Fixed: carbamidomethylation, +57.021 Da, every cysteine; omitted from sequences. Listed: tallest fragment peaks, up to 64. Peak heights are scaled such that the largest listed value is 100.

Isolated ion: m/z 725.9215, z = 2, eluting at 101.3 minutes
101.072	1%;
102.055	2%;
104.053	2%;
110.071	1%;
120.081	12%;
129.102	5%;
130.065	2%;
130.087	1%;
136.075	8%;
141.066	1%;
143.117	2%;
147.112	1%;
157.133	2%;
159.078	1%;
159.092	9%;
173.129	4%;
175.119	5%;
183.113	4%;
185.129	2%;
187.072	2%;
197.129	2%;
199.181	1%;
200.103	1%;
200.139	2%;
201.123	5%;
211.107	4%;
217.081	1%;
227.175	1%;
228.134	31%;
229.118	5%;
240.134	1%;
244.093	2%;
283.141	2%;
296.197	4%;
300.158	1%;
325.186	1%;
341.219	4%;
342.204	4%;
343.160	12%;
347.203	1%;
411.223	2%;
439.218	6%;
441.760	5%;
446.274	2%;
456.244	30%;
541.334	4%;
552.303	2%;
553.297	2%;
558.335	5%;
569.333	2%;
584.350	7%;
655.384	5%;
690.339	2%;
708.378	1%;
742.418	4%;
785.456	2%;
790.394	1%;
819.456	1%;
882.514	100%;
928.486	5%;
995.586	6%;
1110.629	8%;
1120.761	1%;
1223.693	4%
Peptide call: INLDIPGAVAQALR, 99%
Modifications: none
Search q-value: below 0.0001
Taxon: Escherichia coli
Order not shown by the fragments: I1-N2, G7-V9, A10-L13
Ions assigned: 101.07: immonium Q, 157.13: int. AL-CO, 175.12: y(1), 185.13: int. AL, 200.10: int. AQ, 200.14: a(2), 201.12: int. LD-CO, 211.11: b(2)-NH3, 228.13: b(2), 229.12: int. LD, 325.19: int. PGAV, 341.22: b(3), 342.20: int. LDI, 343.16: int. NLD, 439.22: b(4)-NH3, 441.76: y(9)^2+, 456.24: b(4), 541.33: a(5), 552.30: b(5)-NH3, 558.34: y(5), 569.33: b(5), 785.46: y(8), 882.51: y(9), 995.59: y(10), 1110.63: y(11), 1223.69: y(12)

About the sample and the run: Biological source: Escherichia coli. Sample conditions: strain: K-12; material: cell pellet; medium: M9 minimal medium with glucose. Digested with trypsin. Instrument and fragmentation method: Q Exactive Plus, HCD.